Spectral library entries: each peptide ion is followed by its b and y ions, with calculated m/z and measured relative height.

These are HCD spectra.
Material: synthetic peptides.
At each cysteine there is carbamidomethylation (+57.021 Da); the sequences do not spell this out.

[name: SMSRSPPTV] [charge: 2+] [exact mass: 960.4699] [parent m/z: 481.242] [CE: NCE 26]
peak_mz      I            Ion
======================================
118.086      33.0         y1
219.080      26.0         b2
219.134      3.0          y2
316.187      14.0         y3
323.652      41.0         b6++
372.179      39.0         b7++
413.239      25.0         y4
422.703      42.0         b8++
437.726      4.0          y8++
462.213      15.0         b4
500.271      4.0          y5
549.245      40.0         b5
646.298      11.0         b6
656.373      6.0          y6
743.405      100.0        y7
844.398      76.0         b8

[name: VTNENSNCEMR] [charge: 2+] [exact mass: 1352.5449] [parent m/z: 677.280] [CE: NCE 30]
peak_mz      I            Ion
======================================
175.119      16.0         y1
201.123      26.0         b2
306.159      21.0         y2
315.166      7.0          b3
435.202      11.0         y3
444.209      10.0         b4
520.200      2.0          y8++
558.252      3.0          b5
577.222      10.0         y9++
595.233      22.0         y4
627.746      10.0         y10++
709.276      29.0         y5
796.308      60.0         y6
910.351      100.0        y7
1039.393     46.0         y8
1153.436     67.0         y9
1254.484     14.0         y10

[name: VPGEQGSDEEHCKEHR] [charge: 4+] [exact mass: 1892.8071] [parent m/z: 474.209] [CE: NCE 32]
peak_mz      I            Ion
======================================
156.593      3.0          y2++
175.119      43.0         y1
197.128      11.0         b2
254.150      3.0          b3
289.473      4.0          y6+++
312.178      47.0         y2
365.177      16.0         y5++
375.502      7.0          y8+++
383.193      13.0         b4
413.844      17.0         y9+++
433.706      60.0         y6++
442.855      11.0         y10+++
461.862      5.0          y11+++
498.227      29.0         y7++
511.251      8.0          b5
562.749      62.0         y8++
568.273      8.0          b6
569.315      23.0         y4
598.920      62.0         y15+++
620.262      100.0        y9++
663.778      46.0         y10++
692.289      75.0         y11++
729.346      40.0         y5
756.318      11.0         y12++
770.332      4.0          b8
820.840      4.0          y13++
849.350      31.0         y14++
866.405      13.0         y6
995.448      4.0          y7
1124.490     3.0          y8

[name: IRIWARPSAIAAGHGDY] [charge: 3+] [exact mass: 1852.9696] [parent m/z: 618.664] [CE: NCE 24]
peak_mz      I            Ion
======================================
182.081      22.5         y1
270.192      2.5          b2
297.108      5.0          y2
354.130      7.5          y3
398.751      15.0         b6++
491.188      10.0         y4
526.312      2.5          b9++
548.210      5.0          y5
582.854      5.0          b10++
618.372      100.0        b11++
653.891      15.0         b12++
682.401      72.5         b13++
690.284      2.5          y7
750.931      42.5         b14++
779.442      5.0          b15++
792.900      7.5          y15++
836.955      7.5          b16++
1058.490     2.5          y11

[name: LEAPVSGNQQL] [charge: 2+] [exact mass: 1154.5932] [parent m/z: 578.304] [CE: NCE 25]
peak_mz      I            Ion
======================================
132.102      21.0         y1
243.134      100.0        b2
260.160      20.0         y2
314.171      67.0         b3
388.219      7.0          y3
411.224      10.0         b4
502.262      4.0          y4
510.292      63.0         b5
559.283      10.0         y5
597.324      21.0         b6
646.315      44.0         y6
654.346      12.0         b7
768.389      14.0         b8
842.437      57.0         y8
896.447      31.0         b9
913.474      16.0         y9
1024.506     17.0         b10

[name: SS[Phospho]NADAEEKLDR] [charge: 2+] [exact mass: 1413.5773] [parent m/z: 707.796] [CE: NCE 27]
peak_mz      I            Ion
======================================
175.119      70.0         y1
290.146      27.0         y2
369.081      5.0          b3
403.230      41.0         y3
430.727      11.0         y7++
488.241      12.0         y8++
523.759      24.0         y9++
531.325      43.0         y4
555.145      6.0          b5
580.781      63.0         y10++
660.367      63.0         y5
664.280      6.0          y11++
789.410      61.0         y6
860.447      100.0        y7
975.474      95.0         y8
1046.511     39.0         y9
1160.554     6.0          y10